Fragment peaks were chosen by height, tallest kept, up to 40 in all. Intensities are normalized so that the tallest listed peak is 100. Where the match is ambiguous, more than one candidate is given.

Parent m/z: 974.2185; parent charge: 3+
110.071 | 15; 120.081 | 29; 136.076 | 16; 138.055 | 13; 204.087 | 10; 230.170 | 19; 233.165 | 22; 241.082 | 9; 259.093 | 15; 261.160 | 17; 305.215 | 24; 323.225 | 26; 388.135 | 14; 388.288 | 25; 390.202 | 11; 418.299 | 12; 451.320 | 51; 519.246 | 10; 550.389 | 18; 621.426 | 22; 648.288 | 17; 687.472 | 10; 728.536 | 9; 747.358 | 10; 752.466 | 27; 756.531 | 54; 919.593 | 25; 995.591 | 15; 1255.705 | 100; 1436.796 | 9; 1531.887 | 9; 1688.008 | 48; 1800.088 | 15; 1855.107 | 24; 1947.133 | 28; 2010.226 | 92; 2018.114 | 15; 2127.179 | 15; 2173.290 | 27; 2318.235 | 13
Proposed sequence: FLEEEVYPLLK[TMTpro]PYGSVMAVK[TMTpro]
Reliability: 99%
Theoretical neutral mass: 2919.6317 Da
Intensity explained: 56%
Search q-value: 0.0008
Species: Rattus norvegicus
Measured neutral mass: 2919.634 Da
Fragment assignments:
120.08 F immonium
136.08 Y immonium
233.17 a2
241.08 int. EE-H2O
259.09 int. EE
261.16 b2
305.22 cleaved tag
388.14 int. EEE
390.20 b3
451.32 y1
519.25 b4
550.39 y2
621.43 y3
648.29 b5
747.36 b6
752.47 y4
756.53 int. PLLK[TMTpro]
995.59 y7
1255.71 y9
1688.01 y10

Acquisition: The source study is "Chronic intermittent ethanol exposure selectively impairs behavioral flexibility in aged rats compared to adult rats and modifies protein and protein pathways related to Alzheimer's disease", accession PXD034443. organism=Rattus norvegicus. Sample conditions: material: hippocampus; time: young adult (8 weeks old at start); tmt mix: ethanol gavage and water gavage rats; fraction: 10. The proteins were cleaved with trypsin. Instrument: Q Exactive HF.